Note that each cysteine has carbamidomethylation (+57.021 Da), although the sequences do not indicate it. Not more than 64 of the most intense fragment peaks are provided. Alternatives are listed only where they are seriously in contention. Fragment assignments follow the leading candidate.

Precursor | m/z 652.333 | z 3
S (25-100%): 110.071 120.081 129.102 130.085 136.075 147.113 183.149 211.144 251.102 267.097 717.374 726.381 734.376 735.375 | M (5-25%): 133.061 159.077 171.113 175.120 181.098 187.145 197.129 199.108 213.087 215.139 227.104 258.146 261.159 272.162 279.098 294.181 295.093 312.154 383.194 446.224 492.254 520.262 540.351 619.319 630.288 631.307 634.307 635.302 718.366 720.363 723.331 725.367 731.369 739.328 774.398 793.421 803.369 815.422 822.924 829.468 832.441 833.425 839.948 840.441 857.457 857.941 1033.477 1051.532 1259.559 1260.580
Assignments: y1-H2O 129.102, y1-NH3 130.085, y1 147.113, b2 159.077, b3 272.162, y4 446.224, y11 2+ 630.288, y7 803.369, y15-H2O 2+ 833.425, y9 1033.477, y11 1259.559
Likeliest peptide: SALLPTIPETEDEISPDK (90%)
Modified residues: none
Formula: C85H139N19O33
Intensity explained: 18%
Backbone bonds with an ion: 7 of 17
Precursor neutral mass: 1953.977 Da

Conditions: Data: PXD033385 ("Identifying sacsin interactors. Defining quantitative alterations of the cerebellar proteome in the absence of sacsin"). Species in the dataset: Homo sapiens and Mus musculus. Mouse cerebellum lysed in 8 M urea, in-solution trypsin digestion, label-free nLC-ESI-MS/MS on Orbitrap Exploris 480; sacsin immunoprecipitation eluates from differentiated SH-SY5Y cells analysed on Q Exactive HF. Sample details: strain: C57BL/6; material: cerebellum; genotype: wild type; extract: whole tissue lysate (8 M urea); method: Orbitrap Exploris 480. The digest was prepared with trypsin. Precursor fragmentation: HCD.